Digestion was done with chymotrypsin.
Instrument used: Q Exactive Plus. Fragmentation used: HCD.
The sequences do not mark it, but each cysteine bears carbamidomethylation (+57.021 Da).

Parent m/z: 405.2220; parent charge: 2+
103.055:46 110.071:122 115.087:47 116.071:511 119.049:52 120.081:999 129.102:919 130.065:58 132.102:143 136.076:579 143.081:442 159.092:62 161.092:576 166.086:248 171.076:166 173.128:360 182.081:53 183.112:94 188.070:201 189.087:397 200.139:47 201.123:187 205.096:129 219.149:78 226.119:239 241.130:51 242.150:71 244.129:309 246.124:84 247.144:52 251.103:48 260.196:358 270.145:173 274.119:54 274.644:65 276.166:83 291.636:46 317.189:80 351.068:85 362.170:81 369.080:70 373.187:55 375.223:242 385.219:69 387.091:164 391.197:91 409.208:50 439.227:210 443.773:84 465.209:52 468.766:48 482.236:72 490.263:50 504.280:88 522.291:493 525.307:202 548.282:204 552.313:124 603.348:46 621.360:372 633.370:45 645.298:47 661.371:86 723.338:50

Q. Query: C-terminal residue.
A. Residue: leucine or isoleucine (L/I).

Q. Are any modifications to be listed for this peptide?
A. The answer is no.

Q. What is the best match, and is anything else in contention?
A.
1. STVFDKL, 98%

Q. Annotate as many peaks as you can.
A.
mz,ion
120.081,immonium F
132.102,y1
161.092,a2
171.076,b2-H2O
189.087,b2
260.196,y2
270.145,b3-H2O
362.170,int VFD
375.223,y3
391.197,int FDK
490.263,int VFDK
504.280,y4-H2O
522.291,y4
603.348,y5-H2O
621.360,y5

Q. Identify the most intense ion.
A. At m/z 120.081 the ion is immonium F, which denotes the immonium ion of phenylalanine.

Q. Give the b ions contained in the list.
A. b2.

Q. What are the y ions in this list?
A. y1, y2, y3, y4 and y5.